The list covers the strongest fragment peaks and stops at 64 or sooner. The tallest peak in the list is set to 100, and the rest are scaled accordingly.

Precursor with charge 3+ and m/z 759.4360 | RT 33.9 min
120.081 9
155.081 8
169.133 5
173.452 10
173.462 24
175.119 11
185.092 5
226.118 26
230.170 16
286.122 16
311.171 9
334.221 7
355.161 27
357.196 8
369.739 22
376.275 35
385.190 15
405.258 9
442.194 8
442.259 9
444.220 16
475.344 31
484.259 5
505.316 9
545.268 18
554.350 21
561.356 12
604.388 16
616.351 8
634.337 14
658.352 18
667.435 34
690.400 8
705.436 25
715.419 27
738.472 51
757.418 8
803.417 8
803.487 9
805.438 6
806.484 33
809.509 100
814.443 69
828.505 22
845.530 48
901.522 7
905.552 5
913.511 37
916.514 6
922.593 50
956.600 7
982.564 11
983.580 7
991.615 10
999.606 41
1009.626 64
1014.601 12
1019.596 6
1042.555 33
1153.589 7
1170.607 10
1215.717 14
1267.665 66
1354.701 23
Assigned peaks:
175.119: y1
444.220: y4
545.268: y5
658.352: y6
757.418: y7
814.443: y8
913.511: y9
1042.555: y10
1170.607: y11
1267.665: y12
634.337: y12(2+)
1354.701: y13
805.438: y16(2+)
554.350: b4
667.435: b5
738.472: b6
809.509: b7
922.593: b8
1009.626: b9
1153.589: y11-NH3
991.615: b9-H2O
155.081: internal GP
185.092: internal SP
226.118: internal PQ
355.161: internal PQE
442.194: internal SPQE
230.170: intact tag
Candidate sequences: {"[TMT6plex]-PGGLLAAISPQEVGVLTGPDR": "confident"}
Modifications: a TMT 6/10/11-plex tag on the N-terminus; Elemental formula: C98[13C]4H171N26[15N]O31; Theoretical neutral mass: 2275.2739 Da; Share of listed intensity explained: 58%; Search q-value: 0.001; Protein: Profilin-3 (PFN3, P60673); Location: 36-56; Protein's organism: Homo sapiens; Measured neutral mass: 2275.286 Da

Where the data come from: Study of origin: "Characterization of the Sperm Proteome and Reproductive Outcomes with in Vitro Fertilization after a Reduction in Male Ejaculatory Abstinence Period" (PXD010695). Organism of origin: Homo sapiens. Sample conditions: material: sperm from semen; clinical group: normal. Enzymatic digestion was performed using trypsin. Measured on Orbitrap Fusion (HCD).